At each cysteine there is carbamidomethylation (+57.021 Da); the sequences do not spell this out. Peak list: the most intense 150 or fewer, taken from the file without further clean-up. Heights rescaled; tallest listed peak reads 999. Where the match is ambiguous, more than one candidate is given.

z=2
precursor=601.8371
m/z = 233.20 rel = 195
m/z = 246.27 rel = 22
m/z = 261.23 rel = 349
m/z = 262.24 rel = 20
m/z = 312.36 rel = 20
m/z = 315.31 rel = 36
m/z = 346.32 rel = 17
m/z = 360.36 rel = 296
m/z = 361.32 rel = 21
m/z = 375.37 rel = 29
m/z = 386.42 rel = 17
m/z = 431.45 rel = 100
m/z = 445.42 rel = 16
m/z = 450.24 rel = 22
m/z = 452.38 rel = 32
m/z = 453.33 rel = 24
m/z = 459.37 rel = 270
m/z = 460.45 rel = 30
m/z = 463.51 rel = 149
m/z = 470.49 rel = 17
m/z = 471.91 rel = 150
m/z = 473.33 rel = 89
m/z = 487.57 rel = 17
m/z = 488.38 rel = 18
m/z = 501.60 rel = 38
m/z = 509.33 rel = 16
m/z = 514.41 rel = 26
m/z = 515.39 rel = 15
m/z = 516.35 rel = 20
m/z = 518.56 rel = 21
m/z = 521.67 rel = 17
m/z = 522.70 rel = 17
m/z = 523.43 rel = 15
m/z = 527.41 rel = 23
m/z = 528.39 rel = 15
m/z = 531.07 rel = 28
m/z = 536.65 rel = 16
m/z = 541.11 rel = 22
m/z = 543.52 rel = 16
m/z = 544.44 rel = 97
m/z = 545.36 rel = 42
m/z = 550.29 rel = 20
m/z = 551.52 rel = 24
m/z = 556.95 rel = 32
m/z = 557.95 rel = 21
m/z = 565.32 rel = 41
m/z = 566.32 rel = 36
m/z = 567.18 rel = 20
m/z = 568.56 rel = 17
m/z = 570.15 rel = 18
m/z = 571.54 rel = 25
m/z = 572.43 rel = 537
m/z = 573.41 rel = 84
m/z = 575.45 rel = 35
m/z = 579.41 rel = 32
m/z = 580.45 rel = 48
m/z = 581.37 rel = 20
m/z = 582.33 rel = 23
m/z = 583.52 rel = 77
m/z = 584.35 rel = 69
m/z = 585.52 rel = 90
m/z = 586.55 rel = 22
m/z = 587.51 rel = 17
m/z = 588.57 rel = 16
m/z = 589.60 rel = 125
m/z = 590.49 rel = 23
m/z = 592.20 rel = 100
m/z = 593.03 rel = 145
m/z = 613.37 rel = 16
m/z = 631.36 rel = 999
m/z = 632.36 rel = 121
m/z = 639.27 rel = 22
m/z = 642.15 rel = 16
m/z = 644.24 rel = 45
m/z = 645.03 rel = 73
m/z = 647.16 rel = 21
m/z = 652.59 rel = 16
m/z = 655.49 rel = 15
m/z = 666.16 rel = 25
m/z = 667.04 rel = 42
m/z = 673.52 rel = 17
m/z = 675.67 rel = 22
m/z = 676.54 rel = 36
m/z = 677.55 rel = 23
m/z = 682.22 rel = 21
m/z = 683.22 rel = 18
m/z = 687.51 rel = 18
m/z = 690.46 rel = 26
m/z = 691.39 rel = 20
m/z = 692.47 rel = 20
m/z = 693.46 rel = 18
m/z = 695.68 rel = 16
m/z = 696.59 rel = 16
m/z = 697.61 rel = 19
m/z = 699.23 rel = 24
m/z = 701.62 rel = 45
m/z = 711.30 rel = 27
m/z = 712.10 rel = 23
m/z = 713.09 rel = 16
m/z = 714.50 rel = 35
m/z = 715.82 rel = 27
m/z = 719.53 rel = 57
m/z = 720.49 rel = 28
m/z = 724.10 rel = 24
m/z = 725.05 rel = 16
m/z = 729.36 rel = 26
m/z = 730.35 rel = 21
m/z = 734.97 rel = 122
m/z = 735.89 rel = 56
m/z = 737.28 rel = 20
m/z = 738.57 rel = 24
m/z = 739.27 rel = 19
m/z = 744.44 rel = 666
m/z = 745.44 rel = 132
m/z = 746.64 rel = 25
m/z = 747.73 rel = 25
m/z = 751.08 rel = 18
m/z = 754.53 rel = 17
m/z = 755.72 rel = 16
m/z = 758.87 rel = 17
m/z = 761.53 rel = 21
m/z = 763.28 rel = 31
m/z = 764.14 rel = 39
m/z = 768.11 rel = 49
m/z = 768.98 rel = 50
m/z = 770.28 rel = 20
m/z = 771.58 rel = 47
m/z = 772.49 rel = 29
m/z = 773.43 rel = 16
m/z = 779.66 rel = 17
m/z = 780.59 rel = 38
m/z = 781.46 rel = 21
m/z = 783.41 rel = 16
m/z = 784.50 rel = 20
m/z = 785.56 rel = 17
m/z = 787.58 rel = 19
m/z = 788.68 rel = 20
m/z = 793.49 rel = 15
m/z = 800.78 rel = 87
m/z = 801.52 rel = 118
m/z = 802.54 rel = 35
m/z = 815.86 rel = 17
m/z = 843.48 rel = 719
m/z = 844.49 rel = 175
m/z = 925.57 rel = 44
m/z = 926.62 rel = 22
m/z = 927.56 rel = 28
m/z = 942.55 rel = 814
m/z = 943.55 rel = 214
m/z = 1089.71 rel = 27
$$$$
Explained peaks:
631.36,y5+
942.55,y8+
843.48,y7+
744.44,y6+
572.43,b5+
261.23,b2+
360.36,b3+
459.37,b4+
943.55,y8+ isotope
233.20,a2+
844.49,y7+ isotope
471.91,y8++
593.03,parent-H2O++
745.44,y6+ isotope
632.36,y5+ isotope
431.45,a4+
544.44,a5+
573.41,b5+ isotope
925.57,y8-NH3+
780.59,b7-H2O+
460.45,b4+ isotope
927.56,b8+
1089.71,y9+
926.62,y8-NH3+ isotope
781.46,b7-H2O+ isotope
361.32,b3+ isotope
Best hit: LFVVIPEEEK (confidence 99%)
Modified residues: none
Chemical formula: C57H91N11O17
Monoisotopic mass: 1201.6594 Da
Precursor mass error: +0.2 ppm
Share of listed intensity explained: 62%
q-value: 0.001
Observed mass: 1201.660 Da
Order not shown by the fragments: P6-E8, E9-K10

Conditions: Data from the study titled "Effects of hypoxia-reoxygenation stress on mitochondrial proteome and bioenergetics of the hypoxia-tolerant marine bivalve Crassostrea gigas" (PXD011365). This one is from Magallana gigas. Sample details: material: gill mitochondria; extract: phosphoprotein-enriched mitochondrial proteins. The proteins were cleaved with trypsin. Fragment tolerance: 0.5 m/z.